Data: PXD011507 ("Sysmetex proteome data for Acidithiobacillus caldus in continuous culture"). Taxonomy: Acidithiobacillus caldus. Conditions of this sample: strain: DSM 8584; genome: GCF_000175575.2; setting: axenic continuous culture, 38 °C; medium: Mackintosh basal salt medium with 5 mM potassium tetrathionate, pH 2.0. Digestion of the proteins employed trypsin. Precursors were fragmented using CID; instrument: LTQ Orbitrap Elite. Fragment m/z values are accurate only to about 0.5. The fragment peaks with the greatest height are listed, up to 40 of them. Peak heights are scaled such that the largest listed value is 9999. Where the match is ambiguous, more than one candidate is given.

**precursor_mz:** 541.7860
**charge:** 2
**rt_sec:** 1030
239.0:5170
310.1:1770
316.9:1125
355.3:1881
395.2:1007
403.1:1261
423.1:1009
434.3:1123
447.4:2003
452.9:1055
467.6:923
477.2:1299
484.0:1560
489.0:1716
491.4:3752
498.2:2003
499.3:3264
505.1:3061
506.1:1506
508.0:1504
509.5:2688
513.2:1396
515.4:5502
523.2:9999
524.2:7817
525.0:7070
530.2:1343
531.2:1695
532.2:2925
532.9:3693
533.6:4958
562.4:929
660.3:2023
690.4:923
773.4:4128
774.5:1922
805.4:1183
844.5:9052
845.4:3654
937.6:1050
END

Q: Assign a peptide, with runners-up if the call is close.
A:
* THALEQQQK, very strong, 99%

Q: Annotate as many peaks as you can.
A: 403.1 [y3], 531.2 [y4], 660.3 [y5], 773.4 [y6], 844.5 [y7], 491.4 [y8++], 239.0 [b2], 310.1 [b3], 423.1 [b4], 513.2 [y4-H2O], 395.2 [a4], 532.9 [p-H2O++], 533.6 [p-NH3++], 774.5 [y6 isotope], 845.4 [y7 isotope]

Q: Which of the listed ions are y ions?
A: y3, y4, y5, y6, y7 and y8.

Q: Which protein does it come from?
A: Cell division coordinator CpoB (cpoB, A0A1E7YUB1), residues 85 to 93.

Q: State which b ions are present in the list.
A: b2, b3 and b4.

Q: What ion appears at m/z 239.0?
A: The peak at m/z 239.0 comes from b2, that is, the first 2 residues (TH), charge 1+.